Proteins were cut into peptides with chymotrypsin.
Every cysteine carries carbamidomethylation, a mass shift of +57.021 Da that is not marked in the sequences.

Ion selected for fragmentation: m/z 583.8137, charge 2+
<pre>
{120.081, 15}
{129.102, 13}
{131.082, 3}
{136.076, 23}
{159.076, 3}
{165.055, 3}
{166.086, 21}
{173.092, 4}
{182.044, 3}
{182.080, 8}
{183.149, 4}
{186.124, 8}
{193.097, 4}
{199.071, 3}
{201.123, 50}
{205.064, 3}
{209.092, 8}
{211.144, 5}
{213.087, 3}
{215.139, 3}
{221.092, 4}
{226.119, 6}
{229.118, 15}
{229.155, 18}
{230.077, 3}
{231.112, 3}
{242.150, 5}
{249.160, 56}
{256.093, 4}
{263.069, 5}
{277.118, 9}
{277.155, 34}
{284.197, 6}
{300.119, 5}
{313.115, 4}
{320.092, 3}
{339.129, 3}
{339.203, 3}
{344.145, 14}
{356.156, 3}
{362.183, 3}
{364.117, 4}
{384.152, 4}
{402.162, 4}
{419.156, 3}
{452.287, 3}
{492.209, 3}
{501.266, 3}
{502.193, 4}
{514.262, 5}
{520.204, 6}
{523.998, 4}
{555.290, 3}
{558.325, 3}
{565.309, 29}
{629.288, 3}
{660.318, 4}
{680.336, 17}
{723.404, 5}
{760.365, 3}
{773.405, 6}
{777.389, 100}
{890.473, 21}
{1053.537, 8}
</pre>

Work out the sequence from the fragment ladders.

The precursor, m/z 583.8137 with charge state 2+, has neutral mass 1165.613 Da.

Reading from the C-terminal end, the y series starts at water plus a proton (19.018):
y1 166.086: +147.068 = F
y(n) 565.309: +399.223 = unidentified residues
y(n) 680.336: +115.027 = D
y(n) 777.389: +97.053 = P
y(n) 890.473: +113.084 = L/I
y(n) 1053.537: +163.064 = Y
Gap from the last y ion to MH+: 113.08 = L/I

Combined: LYLPD<399.223>F. These steps give only the mass of each gap. L is written for L/I.

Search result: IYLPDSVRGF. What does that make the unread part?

SVRG accounts for the 399.223 gap (calc. 399.223).
The whole peptide comes to 1165.613 Da, against 1165.613 measured.

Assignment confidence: 99%
Labelled peaks: imm. F (120.081), imm. Y (136.076), y1 (166.086), int. LP-CO (183.149), int. LP (211.144), int. PD (213.087), a2 (249.160), b2 (277.155), int. PDS (300.119), y3-NH3 (362.183), int. PDSVR (555.290), y5 (565.309), y6 (680.336), y7-NH3 (760.365), y7 (777.389), y8 (890.473), y9 (1053.537)